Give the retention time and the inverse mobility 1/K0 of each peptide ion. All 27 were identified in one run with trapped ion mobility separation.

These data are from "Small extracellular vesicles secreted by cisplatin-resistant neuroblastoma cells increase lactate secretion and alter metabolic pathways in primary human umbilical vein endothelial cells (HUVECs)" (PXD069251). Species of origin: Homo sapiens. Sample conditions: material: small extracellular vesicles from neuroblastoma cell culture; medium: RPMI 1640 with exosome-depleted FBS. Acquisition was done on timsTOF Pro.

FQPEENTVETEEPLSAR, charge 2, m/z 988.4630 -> 1/K0 1.136, RT 27.1 min
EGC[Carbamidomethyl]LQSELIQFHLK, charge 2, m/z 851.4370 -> 1/K0 1.118, RT 38.0 min
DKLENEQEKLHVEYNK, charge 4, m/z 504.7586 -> 1/K0 0.832, RT 15.8 min
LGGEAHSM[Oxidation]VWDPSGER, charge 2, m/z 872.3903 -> 1/K0 1.056, RT 19.3 min
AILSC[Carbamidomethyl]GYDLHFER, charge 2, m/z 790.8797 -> 1/K0 1.096, RT 32.0 min
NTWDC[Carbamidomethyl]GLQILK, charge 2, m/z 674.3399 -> 1/K0 0.969, RT 39.1 min
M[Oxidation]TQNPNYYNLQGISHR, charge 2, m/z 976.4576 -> 1/K0 1.159, RT 22.4 min
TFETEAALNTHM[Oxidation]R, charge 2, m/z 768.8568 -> 1/K0 1.072, RT 17.4 min
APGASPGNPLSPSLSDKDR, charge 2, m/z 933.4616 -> 1/K0 1.114, RT 20.7 min
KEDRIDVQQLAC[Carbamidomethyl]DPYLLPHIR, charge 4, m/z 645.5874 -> 1/K0 0.924, RT 38.0 min
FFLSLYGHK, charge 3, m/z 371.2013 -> 1/K0 0.712, RT 33.6 min
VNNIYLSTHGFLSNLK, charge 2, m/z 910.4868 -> 1/K0 1.211, RT 38.5 min
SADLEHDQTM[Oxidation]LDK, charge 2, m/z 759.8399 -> 1/K0 1.031, RT 13.3 min
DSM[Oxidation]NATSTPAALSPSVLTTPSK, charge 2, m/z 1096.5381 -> 1/K0 1.206, RT 34.5 min
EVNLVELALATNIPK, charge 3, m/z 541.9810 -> 1/K0 0.880, RT 53.3 min
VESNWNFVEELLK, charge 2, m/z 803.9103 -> 1/K0 1.046, RT 55.2 min
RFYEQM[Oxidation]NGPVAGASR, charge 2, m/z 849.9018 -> 1/K0 1.059, RT 14.2 min
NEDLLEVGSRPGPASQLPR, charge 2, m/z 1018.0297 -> 1/K0 1.234, RT 30.4 min
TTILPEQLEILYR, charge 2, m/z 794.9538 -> 1/K0 1.065, RT 48.0 min
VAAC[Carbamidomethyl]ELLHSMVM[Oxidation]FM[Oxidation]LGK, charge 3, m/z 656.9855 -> 1/K0 0.900, RT 46.8 min
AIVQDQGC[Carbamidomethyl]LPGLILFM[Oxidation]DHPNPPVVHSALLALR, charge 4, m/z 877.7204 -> 1/K0 1.058, RT 52.6 min
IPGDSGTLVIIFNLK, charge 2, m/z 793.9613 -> 1/K0 1.060, RT 53.0 min
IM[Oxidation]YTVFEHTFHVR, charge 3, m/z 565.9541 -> 1/K0 0.876, RT 30.8 min
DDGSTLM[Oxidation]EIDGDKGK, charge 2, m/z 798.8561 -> 1/K0 1.026, RT 17.8 min
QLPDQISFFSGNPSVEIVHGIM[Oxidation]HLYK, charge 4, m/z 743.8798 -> 1/K0 0.959, RT 51.6 min
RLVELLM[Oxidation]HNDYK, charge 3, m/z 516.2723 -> 1/K0 0.817, RT 20.9 min
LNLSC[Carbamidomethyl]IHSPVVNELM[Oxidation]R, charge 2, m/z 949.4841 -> 1/K0 1.145, RT 34.6 min